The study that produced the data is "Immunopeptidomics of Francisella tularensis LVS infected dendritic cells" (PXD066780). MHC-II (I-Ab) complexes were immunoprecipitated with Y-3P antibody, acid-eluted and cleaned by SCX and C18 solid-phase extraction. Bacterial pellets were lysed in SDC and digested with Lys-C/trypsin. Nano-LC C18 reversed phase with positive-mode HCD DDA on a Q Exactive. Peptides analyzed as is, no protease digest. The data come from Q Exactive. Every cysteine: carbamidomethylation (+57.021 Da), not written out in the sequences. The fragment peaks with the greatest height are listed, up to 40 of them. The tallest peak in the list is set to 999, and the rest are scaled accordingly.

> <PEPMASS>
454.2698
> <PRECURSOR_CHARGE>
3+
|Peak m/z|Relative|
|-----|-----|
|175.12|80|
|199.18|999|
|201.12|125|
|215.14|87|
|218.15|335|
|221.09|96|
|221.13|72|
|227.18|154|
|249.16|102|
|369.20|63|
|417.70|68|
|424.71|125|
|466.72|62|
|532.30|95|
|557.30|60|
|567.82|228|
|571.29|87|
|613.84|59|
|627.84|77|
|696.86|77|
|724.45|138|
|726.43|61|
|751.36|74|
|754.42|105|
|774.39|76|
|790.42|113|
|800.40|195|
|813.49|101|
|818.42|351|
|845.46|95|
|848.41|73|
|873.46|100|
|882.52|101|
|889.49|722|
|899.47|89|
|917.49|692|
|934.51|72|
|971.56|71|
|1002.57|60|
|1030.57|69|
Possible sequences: {"LIYGTPRAATVKA": "90%"}
Formula: C62H105N17O17 | Calculated monoisotopic mass: 1359.7874 Da | Precursor error: +0.1 ppm | Cleavages seen: 4 of 12 | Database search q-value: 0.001 | Observed mass: 1359.788 Da | Stretches of unproven order: G4-T5, P6-V11, K12-A13
Labelled peaks:
- 218.15: y(2)
- 813.49: y(8)
- 971.56: y(10)
- 567.82: y(11)(2+)
- 227.18: b(2)
- 201.12: y(2)-NH3
- 199.18: a(2)